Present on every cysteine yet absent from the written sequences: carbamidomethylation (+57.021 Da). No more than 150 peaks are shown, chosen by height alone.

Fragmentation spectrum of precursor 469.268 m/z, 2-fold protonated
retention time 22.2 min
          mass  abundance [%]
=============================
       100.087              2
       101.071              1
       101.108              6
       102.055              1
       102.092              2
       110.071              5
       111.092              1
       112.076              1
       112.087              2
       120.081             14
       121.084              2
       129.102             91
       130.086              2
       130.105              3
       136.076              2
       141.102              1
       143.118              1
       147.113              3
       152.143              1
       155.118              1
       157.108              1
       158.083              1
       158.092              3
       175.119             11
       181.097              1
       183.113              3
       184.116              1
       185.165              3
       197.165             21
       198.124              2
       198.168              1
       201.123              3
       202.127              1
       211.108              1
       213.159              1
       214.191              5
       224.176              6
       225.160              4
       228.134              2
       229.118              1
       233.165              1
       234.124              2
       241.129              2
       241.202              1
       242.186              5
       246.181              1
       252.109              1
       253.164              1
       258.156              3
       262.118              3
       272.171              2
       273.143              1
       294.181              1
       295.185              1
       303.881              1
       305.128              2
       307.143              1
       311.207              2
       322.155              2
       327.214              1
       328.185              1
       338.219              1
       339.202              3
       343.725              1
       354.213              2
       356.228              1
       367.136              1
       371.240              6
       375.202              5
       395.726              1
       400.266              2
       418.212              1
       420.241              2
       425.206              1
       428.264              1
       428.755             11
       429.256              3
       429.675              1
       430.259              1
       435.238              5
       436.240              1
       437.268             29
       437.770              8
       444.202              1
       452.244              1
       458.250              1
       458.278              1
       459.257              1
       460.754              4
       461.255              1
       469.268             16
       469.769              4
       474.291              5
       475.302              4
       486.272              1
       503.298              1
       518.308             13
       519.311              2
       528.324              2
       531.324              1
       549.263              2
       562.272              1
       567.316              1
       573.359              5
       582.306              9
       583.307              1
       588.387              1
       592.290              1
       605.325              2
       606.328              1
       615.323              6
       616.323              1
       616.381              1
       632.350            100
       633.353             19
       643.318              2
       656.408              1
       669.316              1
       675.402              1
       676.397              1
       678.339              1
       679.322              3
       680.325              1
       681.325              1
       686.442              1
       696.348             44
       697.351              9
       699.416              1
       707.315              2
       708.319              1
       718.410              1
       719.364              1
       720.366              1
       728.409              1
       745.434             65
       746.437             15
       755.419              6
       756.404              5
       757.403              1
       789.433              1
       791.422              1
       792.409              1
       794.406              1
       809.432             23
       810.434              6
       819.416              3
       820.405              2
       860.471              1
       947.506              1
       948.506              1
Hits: {"KINFLM(ox)R": 0.99}
Mods: oxidation on M6; Formula: C42H72N12O10S; Matched intensity: 63%; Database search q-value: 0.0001; Protein: Small ribosomal subunit protein bS21m (MRPS21, P82921); Location: 71-77; Species: Homo sapiens; Neutral mass: 936.521 Da; Order taken from the database: none
Annotation: 175.12 y1; 322.16 y2; 435.24 y3; 582.31 y4; 696.35 y5; 809.43 y6; 242.19 b2; 356.23 b3; 503.30 b4; 616.38 b5; 157.11 y1-18; 158.09 y1-17; 258.16 y2-64; 305.13 y2-17; 371.24 y3-64; 418.21 y3-17; 518.31 y4-64; 632.35 y5-64; 679.32 y5-17; 745.43 y6-64; 792.41 y6-17; 224.18 b2-18; 225.16 b2-17; 338.22 b3-18; 339.20 b3-17; 486.27 b4-17; 699.42 b6-64; 101.11 a1; 214.19 a2; 475.30 a4; 588.39 a5; 437.27 prec-64^2+; 460.75 prec-17^2+; 469.27 prec^2+; 375.20 internal INF; 112.09 immonium R-17; 120.08 immonium F; 121.08 immonium F M+1; 436.24 y3 M+1; 437.77 prec-64^2+ M+1; 461.26 prec-17^2+ M+1; 469.77 prec^2+ M+1; 519.31 y4-64 M+1; 583.31 y4 M+1; 633.35 y5-64 M+1; 680.33 y5-17 M+1; 697.35 y5 M+1; 746.44 y6-64 M+1; 810.43 y6 M+1
Probable co-eluting peptide: RLGMFNIQHCK [z=3] - 147.11 y1; 307.14 y2; 327.21 b3; 444.20 y3; 458.25 b4; 605.33 b5; 719.36 b6

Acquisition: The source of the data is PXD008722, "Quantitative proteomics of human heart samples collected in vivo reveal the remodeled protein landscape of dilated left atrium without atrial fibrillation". Organism of origin: Homo sapiens. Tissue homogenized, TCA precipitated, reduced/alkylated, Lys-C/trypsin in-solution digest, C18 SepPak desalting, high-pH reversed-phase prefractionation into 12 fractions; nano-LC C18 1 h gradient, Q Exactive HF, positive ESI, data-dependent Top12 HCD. The sample: material: right atrium biopsy; clinical group: mitral valve regurgitation; fraction: 6. Enzyme used for proteolysis: trypsin. The data were collected using HCD fragmentation.